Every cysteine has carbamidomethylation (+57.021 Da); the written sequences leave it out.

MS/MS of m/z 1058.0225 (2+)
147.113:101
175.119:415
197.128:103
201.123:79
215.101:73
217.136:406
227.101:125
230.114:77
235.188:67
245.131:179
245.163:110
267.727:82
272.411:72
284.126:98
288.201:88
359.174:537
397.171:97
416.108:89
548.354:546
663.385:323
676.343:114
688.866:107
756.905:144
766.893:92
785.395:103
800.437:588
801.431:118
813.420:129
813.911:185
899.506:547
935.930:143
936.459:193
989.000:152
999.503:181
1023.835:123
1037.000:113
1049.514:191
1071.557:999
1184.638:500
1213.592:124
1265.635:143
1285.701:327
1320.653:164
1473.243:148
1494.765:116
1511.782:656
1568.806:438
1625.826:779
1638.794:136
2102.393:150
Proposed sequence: MLNMGGPETLGDVHDFLLR, probability 0.99
Monoisotopic mass: 2114.0289 Da; Error: +0.7 ppm; From protein: Ferrochelatase, mitochondrial (FECH, P22830); Protein positions: 73-91; Order taken from the database: M1-L2, P7-T9, G11-D12, F16-L17
Interpreted peaks:
175.119  y1
215.101  internal-DV
217.136  a2
227.101  internal-PE
245.131  b2
284.126  internal-GPE
288.201  y2
359.174  b3
548.354  y4
663.385  y5
800.437  y6
813.420  y15++
899.506  y7
1049.514  p-NH3++
1071.557  y9
1184.638  y10
1494.765  y13-NH3
1511.782  y13
1568.806  y14
1625.826  y15

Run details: The origin of the sample is Homo sapiens. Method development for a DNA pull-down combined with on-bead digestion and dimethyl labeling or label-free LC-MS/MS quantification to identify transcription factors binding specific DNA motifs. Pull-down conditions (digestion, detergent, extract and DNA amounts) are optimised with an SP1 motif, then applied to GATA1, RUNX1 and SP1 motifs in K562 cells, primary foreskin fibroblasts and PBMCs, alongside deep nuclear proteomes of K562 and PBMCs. The sample: strain: K562; treatment: none (nuclear proteome); extract: nuclear extract, FASP digest; method: label-free, SAX fractionation; fraction: SAX pH 3. Frag. method: HCD.